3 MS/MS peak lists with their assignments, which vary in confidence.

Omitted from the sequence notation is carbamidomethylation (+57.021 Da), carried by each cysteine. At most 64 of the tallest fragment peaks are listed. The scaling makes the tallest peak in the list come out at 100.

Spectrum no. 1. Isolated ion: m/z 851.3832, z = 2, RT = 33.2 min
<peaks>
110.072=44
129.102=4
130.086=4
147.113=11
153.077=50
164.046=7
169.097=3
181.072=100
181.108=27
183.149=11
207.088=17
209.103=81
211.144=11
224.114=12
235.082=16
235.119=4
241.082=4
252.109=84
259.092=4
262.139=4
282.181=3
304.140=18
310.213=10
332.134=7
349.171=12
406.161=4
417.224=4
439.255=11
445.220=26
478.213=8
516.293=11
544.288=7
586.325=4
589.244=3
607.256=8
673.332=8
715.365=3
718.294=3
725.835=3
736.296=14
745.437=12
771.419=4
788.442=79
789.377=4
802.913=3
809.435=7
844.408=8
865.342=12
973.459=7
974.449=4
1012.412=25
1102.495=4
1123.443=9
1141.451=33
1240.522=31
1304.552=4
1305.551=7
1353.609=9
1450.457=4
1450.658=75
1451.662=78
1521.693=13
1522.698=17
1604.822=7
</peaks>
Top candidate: (+43.01)-HAPLVEFEEEESDK
Assignment confidence: 90%
Molecular formula: C73H108N18O29; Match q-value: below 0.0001
Fragment annotation: 110.072 [immonium H], 129.102 [y1-H2O], 130.086 [y1-NH3], 147.113 [y1], 153.077 [a1], 169.097 [int. AP], 181.072 [b1], 183.149 [int. PL-CO], 211.144 [int. PL], 224.114 [a2], 241.082 [int. EE-H2O], 252.109 [b2], 259.092 [int. EE], 262.139 [y2], 282.181 [int. APL], 310.213 [int. PLV], 349.171 [y3], 406.161 [int. EFE], 439.255 [int. PLVE], 478.213 [y4], 586.325 [int. PLVEF], 589.244 [y5-H2O], 607.256 [y5], 715.365 [int. PLVEFE], 718.294 [y6-H2O], 725.835 [y12^2], 736.296 [y6], 865.342 [y7], 1012.412 [y8], 1123.443 [y9-H2O], 1141.451 [y9], 1240.522 [y10], 1450.658 [y12], 1451.662 [y12 M+1], 1521.693 [y13], 1522.698 [y13 M+1]

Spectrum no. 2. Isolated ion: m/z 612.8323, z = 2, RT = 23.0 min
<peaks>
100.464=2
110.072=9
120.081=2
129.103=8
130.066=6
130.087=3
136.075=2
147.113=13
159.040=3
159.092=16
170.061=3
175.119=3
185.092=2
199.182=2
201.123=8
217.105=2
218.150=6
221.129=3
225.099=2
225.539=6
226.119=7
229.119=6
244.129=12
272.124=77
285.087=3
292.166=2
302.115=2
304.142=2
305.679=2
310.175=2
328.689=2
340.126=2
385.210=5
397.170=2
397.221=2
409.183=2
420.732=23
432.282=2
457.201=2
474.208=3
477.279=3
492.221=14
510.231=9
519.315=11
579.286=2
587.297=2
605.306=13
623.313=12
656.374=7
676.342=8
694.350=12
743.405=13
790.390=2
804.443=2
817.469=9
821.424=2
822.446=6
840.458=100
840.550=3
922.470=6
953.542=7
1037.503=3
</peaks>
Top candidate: (+43.01)-DLLPSHSTIAK
Assignment confidence: 85%
Molecular formula: C53H89N15O18; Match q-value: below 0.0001
Fragment annotation: 110.072 [immonium H], 129.103 [y1-H2O], 130.087 [y1-NH3], 147.113 [y1], 159.040 [b1], 185.092 [int. PS], 201.123 [y2-NH3], 218.150 [y2], 225.099 [int. SH], 244.129 [a2], 272.124 [b2], 328.689 [y6^2], 385.210 [b3], 409.183 [int. PSHS], 420.732 [y8^2], 432.282 [y4], 477.279 [y9^2], 510.231 [int. PSHST], 519.315 [y5], 623.313 [int. PSHSTI], 656.374 [y6], 743.405 [y7], 822.446 [y8-H2O], 840.458 [y8], 953.542 [y9]

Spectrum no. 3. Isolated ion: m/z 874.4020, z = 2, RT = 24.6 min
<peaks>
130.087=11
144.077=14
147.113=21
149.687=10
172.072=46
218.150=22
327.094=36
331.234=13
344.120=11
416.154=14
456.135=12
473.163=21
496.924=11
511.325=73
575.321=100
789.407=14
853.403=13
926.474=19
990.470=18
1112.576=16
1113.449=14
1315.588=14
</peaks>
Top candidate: (+43.01)-QGDEVSVHYDPM(+15.99)IAK
Assignment confidence: 80%
Fragment annotation: 130.087 [y1-NH3], 144.077 [a1], 147.113 [y1], 172.072 [b1], 218.150 [y2], 327.094 [b3-NH3], 331.234 [y3], 344.120 [b3], 416.154 [int. HYD], 456.135 [b4-NH3], 473.163 [b4], 511.325 [y5-CH4SO], 575.321 [y5], 926.474 [y8-CH4SO], 990.470 [y8], 1112.576 [y10-CH4SO]

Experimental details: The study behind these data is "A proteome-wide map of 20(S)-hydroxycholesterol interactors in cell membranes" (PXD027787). Source organism: Mus musculus. The sample: strain: NIH3T3; material: cell lysate; extract: biotinylated 20(S)-hydroxycholesterol probe pulldown. Enzyme: trypsin. Frag. method: HCD.